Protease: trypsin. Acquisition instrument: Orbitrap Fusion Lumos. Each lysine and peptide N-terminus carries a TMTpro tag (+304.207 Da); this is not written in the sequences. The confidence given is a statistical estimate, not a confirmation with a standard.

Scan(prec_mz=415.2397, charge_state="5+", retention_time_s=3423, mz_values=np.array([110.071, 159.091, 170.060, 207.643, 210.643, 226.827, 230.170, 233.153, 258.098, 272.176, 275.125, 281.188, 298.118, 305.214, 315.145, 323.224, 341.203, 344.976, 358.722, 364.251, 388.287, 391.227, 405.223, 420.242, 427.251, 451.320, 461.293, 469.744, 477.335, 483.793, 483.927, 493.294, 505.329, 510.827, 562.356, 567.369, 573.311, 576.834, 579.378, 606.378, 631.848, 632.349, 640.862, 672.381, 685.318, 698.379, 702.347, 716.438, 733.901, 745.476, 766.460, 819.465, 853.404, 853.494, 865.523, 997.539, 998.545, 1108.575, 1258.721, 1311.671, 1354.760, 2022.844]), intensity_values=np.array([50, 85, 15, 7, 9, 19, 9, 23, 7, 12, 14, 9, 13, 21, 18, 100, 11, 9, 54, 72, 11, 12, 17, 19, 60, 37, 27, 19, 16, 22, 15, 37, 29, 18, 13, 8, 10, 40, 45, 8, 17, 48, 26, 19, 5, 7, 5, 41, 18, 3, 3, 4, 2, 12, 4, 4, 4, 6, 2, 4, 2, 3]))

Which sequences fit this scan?
TSIWQWIHHQK
Confidence: almost certain, 99%
Alternatives: none

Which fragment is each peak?
110.071 -> immonium H, 159.091 -> immonium W, 275.125 -> internal HH, 305.214 -> cleaved tag, 315.145 -> internal WQ, 358.722 -> y(3)²⁺, 427.251 -> y(4)²⁺, 451.320 -> y(1), 483.793 -> y(5)²⁺, 493.294 -> b(2), 562.356 -> y(2)-NH3, 576.834 -> y(6)²⁺, 579.378 -> y(2), 606.378 -> b(3), 632.349 -> y(7)-NH3²⁺, 640.862 -> y(7)²⁺, 716.438 -> y(3), 733.901 -> y(8)²⁺, 853.494 -> y(4)

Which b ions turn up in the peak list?
b2 and b3.

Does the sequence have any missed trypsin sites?
No missed cleavages.

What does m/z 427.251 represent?
The m/z 427.251 peak is y(4)²⁺, meaning the last 4 residues (HHQK), charge 2+.

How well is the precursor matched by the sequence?
Expected m/z 415.2395; deviation +0.4 ppm.